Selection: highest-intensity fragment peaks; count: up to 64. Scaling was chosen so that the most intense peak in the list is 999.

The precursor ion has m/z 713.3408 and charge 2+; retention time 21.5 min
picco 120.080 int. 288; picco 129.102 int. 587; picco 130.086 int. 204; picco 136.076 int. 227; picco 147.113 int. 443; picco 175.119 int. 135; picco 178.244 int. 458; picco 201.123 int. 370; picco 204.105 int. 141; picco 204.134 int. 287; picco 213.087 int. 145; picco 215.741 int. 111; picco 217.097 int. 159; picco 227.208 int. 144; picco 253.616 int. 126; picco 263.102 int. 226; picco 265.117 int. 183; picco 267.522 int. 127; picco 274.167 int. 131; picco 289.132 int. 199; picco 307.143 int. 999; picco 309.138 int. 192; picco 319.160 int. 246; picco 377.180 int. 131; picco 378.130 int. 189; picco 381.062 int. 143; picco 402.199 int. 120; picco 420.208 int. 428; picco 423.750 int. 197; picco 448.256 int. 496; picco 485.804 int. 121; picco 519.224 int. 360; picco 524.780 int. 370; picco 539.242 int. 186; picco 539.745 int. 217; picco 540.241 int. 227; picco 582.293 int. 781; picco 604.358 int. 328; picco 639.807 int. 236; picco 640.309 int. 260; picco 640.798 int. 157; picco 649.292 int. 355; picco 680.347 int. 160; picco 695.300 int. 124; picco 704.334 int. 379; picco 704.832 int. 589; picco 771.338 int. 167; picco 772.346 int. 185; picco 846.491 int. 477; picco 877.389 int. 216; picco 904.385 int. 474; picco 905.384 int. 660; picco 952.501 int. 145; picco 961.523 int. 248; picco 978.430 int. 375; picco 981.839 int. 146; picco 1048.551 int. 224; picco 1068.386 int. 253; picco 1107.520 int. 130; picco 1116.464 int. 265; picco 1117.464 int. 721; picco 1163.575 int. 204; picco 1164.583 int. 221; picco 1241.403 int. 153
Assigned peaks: y1 (147.11) | y4 (448.26) | y5 (604.36) | y7 (846.49) | y7^2 (423.75) | y8 (961.52) | y9 (1048.55) | y9^2 (524.78) | y10 (1163.58) | y10^2 (582.29) | y11^2 (639.81) | b2 (263.10) | b3 (378.13) | b8 (978.43) | y1-18 (129.10) | y1-17 (130.09) | precursor-18^2 (704.33) | precursor-17^2 (704.83) | F immonium (120.08) | y11^2 M+1 (640.31) | y10 M+1 (1164.58)
Shortlist:
#1 FDDSDNKRPGFK 0.99
Mods: none | Monoisotopic mass: 1424.6684 Da | Precursor mass error: -1.0 ppm | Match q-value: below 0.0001 | Source protein: Proline--tRNA ligase (proS, A0A2M8M3A4)

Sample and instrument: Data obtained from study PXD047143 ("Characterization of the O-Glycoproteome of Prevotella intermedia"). The sample originates from Prevotella intermedia ATCC 25611 = DSM 20706. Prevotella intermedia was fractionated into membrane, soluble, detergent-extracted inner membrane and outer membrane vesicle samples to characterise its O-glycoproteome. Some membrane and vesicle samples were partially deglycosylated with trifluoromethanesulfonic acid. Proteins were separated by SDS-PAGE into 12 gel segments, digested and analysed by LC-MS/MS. Digestion enzyme: trypsin. The instrument in this experiment was Orbitrap Fusion Lumos.